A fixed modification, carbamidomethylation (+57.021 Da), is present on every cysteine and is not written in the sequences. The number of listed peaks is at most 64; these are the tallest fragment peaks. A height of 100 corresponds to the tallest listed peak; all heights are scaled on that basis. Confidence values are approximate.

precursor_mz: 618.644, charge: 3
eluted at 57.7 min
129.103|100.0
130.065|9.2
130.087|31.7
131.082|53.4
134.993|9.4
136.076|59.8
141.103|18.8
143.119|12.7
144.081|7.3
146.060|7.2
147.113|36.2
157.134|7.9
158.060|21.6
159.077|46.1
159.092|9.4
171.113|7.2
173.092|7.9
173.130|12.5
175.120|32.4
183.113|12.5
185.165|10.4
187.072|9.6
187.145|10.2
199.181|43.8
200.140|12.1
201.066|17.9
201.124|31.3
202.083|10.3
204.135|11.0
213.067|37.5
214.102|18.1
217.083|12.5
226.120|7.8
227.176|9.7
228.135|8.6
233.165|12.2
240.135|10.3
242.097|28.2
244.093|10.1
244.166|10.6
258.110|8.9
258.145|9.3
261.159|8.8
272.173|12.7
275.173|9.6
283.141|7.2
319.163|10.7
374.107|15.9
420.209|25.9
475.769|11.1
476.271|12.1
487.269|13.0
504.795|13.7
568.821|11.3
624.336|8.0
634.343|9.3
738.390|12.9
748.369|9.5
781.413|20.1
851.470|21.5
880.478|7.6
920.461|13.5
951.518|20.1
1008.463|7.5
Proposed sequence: SAVTDEN(deam)GKAVFTITGDK
Assignment confidence: highly likely, 95%
PTMs: deamidation on N7; Calculated monoisotopic mass: 1852.9054 Da; Matched intensity: 36%; Backbone bonds with an ion: 11 of 17; Protein match: Exported protein (KsCSTR_20780, Q1Q2W2); Location: 93-110; Protein's organism: Kuenenia stuttgartiensis; Precursor neutral mass: 1852.910 Da; Order not shown by the fragments: S1-A2, D5-N7, G8-K9, T13-I14, G16-D17
What each peak is:
y1-H2O	129.103
y1-NH3	130.087
a2	131.082
y1	147.113
b2	159.077
b3-H2O	240.135
b3	258.145
y3	319.163
y4	420.209
y11(2+)	568.821
y6	634.343
y14(2+)	748.369
y7	781.413
y8	880.478
y9	951.518

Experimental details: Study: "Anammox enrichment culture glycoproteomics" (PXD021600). Species listed for the study: Candidatus Kuenenia stuttgartensis and Candidatus Brocadia sapporoensis. Recorded for this sample: material: enrichment culture biomass. Proteolytic enzyme: trypsin. Spectra were recorded on Q Exactive using HCD fragmentation.